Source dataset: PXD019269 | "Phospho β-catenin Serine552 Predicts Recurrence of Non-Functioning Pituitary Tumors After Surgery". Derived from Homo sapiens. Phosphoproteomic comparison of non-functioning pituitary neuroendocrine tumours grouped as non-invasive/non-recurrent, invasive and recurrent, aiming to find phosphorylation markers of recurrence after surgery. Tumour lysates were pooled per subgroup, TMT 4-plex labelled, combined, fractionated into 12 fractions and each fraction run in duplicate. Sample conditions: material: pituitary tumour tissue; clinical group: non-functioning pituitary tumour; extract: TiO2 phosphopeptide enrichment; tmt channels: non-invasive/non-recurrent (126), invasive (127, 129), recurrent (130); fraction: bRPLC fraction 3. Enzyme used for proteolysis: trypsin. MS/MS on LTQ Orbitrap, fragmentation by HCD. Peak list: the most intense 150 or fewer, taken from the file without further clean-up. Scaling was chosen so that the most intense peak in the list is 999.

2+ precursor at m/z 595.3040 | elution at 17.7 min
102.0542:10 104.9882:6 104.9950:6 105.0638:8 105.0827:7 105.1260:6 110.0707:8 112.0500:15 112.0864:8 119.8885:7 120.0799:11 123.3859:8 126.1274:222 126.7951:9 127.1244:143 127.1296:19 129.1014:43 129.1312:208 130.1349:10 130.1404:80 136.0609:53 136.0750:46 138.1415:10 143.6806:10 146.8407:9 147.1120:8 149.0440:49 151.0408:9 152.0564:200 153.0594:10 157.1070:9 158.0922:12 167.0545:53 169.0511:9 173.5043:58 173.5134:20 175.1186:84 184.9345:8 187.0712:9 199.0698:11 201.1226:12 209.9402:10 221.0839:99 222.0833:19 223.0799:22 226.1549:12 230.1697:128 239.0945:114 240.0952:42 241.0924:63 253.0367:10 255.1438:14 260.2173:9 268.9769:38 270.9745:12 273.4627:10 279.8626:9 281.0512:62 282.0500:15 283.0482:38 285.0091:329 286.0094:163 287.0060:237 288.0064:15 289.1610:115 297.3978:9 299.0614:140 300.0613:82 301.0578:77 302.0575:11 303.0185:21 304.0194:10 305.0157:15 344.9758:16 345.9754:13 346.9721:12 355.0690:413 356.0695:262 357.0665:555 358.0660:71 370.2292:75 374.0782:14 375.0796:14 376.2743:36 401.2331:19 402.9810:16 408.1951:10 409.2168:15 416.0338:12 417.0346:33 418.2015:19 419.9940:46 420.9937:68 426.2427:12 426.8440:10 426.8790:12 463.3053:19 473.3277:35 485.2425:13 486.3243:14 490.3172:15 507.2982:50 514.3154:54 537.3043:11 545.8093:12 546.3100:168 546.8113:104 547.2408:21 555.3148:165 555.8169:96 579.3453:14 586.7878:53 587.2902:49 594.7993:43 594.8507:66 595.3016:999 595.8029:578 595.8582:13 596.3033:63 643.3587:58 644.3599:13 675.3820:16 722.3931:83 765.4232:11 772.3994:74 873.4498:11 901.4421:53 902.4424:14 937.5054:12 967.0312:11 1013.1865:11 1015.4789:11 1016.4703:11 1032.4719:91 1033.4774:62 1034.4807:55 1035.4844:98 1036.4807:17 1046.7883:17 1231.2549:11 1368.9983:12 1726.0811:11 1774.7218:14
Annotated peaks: 595.3016 -> p^2+, 595.8029 -> p^2+ isotope, 126.1274 -> tag reporter, 129.1312 -> tag reporter, 127.1244 -> tag reporter, 230.1697 -> intact tag, 289.1610 -> y2, 175.1186 -> y1, 130.1404 -> tag reporter, 772.3994 -> b5, 596.3033 -> p^2+ 2nd isotope, 643.3587 -> b4, 514.3154 -> b3, 901.4421 -> b6, 586.7878 -> p-NH3^2+, 587.2902 -> p-NH3^2+ isotope, 547.2408 -> y4, 418.2015 -> y3, 401.2331 -> b2, 127.1296 -> tag reporter, 486.3243 -> a3, 902.4424 -> b6 isotope, 644.3599 -> b4 isotope, 158.0922 -> y1-NH3, 873.4498 -> a6, 1015.4789 -> b7, 102.0542 -> Imm-E, 130.1349 -> tag reporter, 157.1070 -> y1-H2O, 112.0864 -> Imm-R-NH3
Assignment: [+229.1629]-GNLEEENR
Est. probability: 90%
Molecular formula: C45[13C]4H81N14[15N]O19 | Theoretical neutral mass: 1188.5938 Da | Precursor error: -0.3 ppm | Intensity explained: 36% | Cleavages seen: 6 of 7 | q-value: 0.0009 | Protein: Girdin (CCDC88A, Q3V6T2) | Protein positions: 1318-1325 | Taxon: Homo sapiens | Precursor neutral mass: 1188.593 Da